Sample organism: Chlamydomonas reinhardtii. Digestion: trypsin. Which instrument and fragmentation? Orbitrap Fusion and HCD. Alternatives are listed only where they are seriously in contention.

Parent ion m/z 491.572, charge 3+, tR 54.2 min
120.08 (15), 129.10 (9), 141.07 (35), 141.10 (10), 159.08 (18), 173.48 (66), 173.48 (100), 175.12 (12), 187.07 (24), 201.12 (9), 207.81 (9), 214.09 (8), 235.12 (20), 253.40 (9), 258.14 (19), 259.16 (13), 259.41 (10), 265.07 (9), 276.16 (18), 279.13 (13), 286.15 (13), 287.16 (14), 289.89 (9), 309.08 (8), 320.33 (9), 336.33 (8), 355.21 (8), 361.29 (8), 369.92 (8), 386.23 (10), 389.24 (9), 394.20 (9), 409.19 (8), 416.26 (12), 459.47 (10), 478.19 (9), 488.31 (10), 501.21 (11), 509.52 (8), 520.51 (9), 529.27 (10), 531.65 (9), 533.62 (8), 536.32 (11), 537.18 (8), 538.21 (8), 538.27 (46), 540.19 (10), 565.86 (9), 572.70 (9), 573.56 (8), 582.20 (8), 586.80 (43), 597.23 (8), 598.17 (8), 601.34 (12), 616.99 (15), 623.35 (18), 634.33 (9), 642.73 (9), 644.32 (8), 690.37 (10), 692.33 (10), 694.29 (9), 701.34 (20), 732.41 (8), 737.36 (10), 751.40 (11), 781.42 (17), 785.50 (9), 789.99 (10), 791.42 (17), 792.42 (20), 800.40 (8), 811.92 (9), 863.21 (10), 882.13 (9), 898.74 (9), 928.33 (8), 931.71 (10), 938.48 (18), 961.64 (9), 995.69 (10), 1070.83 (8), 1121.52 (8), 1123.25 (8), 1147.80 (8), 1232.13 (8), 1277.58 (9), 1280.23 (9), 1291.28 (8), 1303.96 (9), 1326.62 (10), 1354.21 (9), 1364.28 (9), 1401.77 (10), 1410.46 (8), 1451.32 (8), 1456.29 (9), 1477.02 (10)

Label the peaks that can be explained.
y2 +EK	276.16
y3 +L	389.24
y4 +V	488.31
y6 +N[Deamidated]S	690.37
y7 +T	791.42
y8 +F	938.48
y9^2+ +H	538.27
y10^2+ +P	586.80
y12^2+ +DN	701.34
b2 +AD	187.07
y1-H2O	129.10
y2-H2O	258.14
y9-H2O^2+	529.27
y12-H2O^2+	692.33
a2	159.08
internal HFTN[Deamidated]	501.21
imm. F	120.08

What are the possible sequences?
ADNPHFTN[Deamidated]SVLEK
Match probability: 98%
Other possibilities: none close

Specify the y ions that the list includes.
y2, y3, y4, y6, y7, y8, y9, y10 and y12.

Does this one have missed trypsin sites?
There are none.

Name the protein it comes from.
Chloroplast nucleosome assembly protein-like (cnapl, A2BCY1), residues 206 to 218.